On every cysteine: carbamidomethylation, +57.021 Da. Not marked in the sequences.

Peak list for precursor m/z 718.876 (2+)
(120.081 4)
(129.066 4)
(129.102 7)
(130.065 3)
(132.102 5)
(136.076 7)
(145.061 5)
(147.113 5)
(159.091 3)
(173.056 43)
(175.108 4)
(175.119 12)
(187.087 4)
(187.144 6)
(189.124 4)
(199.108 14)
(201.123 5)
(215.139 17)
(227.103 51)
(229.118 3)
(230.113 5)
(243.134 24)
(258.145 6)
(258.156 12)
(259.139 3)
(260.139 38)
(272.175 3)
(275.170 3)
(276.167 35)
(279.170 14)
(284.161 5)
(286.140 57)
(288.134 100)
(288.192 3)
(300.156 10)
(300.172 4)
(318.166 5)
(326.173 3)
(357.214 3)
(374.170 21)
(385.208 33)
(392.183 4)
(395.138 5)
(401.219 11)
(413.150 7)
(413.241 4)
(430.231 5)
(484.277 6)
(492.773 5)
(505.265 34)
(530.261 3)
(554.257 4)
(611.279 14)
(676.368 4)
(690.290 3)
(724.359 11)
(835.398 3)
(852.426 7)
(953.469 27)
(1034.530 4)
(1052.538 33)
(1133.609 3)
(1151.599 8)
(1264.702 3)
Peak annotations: 175.12 [y1+], 276.17 [y2+], 554.26 [y4+], 611.28 [y5+], 724.36 [y6+], 852.43 [y7+], 953.47 [y8+], 1052.54 [y9+], 1151.60 [y10+], 1264.70 [y11+], 173.06 [b1+], 286.14 [b2+], 385.21 [b3+], 484.28 [b4+], 258.16 [y2-H2O+], 259.14 [y2-NH3+], 374.17 [y3-NH3+], 835.40 [y7-NH3+], 1034.53 [y9-H2O+], 145.06 [a1+], 258.15 [a2+], 357.21 [a3+], 201.12 [internal-VT], 230.11 [internal-TQ], 136.08 [immonium Y]
Rank 1: (carb)-ELVVTQLGYDTR - confident, 99%
Modifications: carbamylation on the N-terminus | Matched intensity: 46% | Backbone bonds with an ion: 10 of 11 | Protein match: ATP-dependent 6-phosphofructokinase, platelet type (PFKP, Q01813) | Residues: 290-301 | Species: Homo sapiens | Neutral mass: 1435.737 Da | Order not fixed by the main ion series: Y9-D10

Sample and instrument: Organism: Homo sapiens. Recorded for this sample: clinical group: histologically normal; time: adult; material: monocytes; extract: basic reversed-phase peptide fractionation; method: basic reversed-phase fractionation, LTQ Orbitrap Elite; fraction: 09. Proteins were digested with trypsin. Fragmentation was carried out by HCD.